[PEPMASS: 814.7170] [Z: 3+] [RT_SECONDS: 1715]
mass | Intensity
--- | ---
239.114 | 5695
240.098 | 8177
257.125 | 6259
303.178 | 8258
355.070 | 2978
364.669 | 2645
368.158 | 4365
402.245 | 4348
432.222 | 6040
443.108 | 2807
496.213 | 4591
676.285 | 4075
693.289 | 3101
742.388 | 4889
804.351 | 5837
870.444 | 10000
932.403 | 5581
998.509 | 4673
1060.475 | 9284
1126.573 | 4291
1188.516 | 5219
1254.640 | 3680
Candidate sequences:
#1 LTGRGEQQQQQQQQQDEEQR	very high
Mods: none; Precursor error: +0.5 ppm; Intensity explained: 67%; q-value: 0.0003; Protein's organism: Chlamydomonas reinhardtii; Observed mass: 2441.129 Da; Order not shown by the fragments: L1-Q7, D16-E17, Q19-R20
Peak labels:
- 303.18: y2
- 432.22: y3
- 676.29: y5
- 804.35: y6
- 932.40: y7
- 1060.48: y8
- 1188.52: y9
- 742.39: b7
- 870.44: b8
- 998.51: b9
- 1126.57: b10
- 1254.64: b11
- 257.13: int. QQ

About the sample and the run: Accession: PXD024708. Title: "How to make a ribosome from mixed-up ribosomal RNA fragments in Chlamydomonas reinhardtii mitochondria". Species: Chlamydomonas reinhardtii. Cleavage enzyme: trypsin. The measurements were made on Q Exactive.